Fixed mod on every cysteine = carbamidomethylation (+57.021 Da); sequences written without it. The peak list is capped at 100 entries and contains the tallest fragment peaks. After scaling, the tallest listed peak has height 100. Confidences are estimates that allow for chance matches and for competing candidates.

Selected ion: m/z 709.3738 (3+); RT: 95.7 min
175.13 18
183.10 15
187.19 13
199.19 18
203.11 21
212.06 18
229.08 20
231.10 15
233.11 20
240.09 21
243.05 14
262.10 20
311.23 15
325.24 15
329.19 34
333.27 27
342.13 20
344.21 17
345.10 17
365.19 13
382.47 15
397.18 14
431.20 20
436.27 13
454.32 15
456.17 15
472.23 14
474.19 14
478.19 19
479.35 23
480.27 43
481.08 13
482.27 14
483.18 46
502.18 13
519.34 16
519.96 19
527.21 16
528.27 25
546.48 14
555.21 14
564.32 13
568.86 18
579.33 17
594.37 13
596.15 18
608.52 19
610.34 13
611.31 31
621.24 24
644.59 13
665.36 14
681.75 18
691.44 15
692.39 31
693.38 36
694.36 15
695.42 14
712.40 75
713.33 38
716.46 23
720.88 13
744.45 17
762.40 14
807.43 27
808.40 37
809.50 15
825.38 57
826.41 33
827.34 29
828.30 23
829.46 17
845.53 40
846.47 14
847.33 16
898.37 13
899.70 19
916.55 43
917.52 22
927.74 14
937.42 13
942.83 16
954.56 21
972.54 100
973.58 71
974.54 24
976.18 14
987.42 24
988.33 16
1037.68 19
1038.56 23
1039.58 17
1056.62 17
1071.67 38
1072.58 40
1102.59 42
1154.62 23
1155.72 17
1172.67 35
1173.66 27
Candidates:
  KEAPGPINFTVFLTMFGEK (confident)
Precursor mass error: +3.7 ppm | Matched intensity: 40% | Neutral mass: 2125.100 Da | Termini: one end was not made by the enzyme | Order not fixed by the main ion series: K1-A3, P4-G5, P6-I7, G17-K19
Interpreted peaks:
311.23,b_3-H2O
329.19,b_3
333.27,y_3
480.27,y_4
481.08,y_4 M+1
483.18,b_5
528.27,b_10²⁺
611.31,y_5
693.38,b_7
712.40,y_6
713.33,y_6 M+1
807.43,b_8
808.40,y_7-NH3
809.50,y_7-NH3 M+1
825.38,y_7
826.41,y_7 M+1
899.70,y_16²⁺
954.56,b_9
972.54,y_8
973.58,y_8 M+1
1071.67,y_9
1154.62,b_11
1155.72,b_11 M+1
1172.67,y_10
1173.66,y_10 M+1

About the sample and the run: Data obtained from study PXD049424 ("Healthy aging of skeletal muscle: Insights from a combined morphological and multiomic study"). Sampled organism(s): Homo sapiens. Recorded for this sample: material: skeletal muscle biopsy; clinical group: healthy (no neuromuscular disorder); extract: whole tissue protein lysate, tryptic digest. Proteins were cut into peptides with trypsin. The peptide ions were fragmented by HCD; the mass spectrometer was Orbitrap Fusion Lumos. Expect fragment mass errors of up to 0.5 m/z.